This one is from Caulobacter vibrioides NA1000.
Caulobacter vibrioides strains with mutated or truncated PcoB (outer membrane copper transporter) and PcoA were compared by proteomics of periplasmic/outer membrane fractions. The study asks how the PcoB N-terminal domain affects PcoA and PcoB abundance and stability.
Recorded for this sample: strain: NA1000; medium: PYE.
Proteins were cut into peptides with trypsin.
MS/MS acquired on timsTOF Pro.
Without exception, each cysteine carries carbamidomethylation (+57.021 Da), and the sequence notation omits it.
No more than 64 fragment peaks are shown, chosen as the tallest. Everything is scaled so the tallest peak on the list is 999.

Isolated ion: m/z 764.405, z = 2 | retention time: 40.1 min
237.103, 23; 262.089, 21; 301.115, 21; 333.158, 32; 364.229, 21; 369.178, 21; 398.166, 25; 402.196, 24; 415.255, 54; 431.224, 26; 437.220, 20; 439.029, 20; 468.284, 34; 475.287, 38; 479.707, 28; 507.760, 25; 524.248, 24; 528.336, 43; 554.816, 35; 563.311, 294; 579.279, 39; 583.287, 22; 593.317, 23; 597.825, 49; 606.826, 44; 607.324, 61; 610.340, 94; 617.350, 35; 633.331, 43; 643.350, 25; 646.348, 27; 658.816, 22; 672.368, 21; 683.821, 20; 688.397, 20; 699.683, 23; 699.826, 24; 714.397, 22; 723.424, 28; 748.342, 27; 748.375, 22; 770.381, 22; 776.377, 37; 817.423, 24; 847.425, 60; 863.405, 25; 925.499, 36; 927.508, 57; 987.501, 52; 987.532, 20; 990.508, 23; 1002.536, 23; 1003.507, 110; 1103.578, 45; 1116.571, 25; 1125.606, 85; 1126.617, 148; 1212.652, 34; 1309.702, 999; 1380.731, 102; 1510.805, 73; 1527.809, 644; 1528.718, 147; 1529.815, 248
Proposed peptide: FAPSPTGFLHIGGAR - almost certain, 99%
PTMs: none | Elemental formula: C71H106N20O18 | Explained intensity: 56% | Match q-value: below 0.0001 | From protein: Glutamate--tRNA ligase (gltX, Q9A721) | Taxon: Caulobacter vibrioides
Assigned peaks:
563.311 y11++
583.287 b6-H2O
593.317 y6-NH3
597.825 y12-H2O++
606.826 y12++
607.324 y12++ isotope
610.340 y6
646.348 y13-H2O++
723.424 y7
927.508 y9
1125.606 y11
1212.652 y12
1309.702 y13
1380.731 y14
1527.809 precursor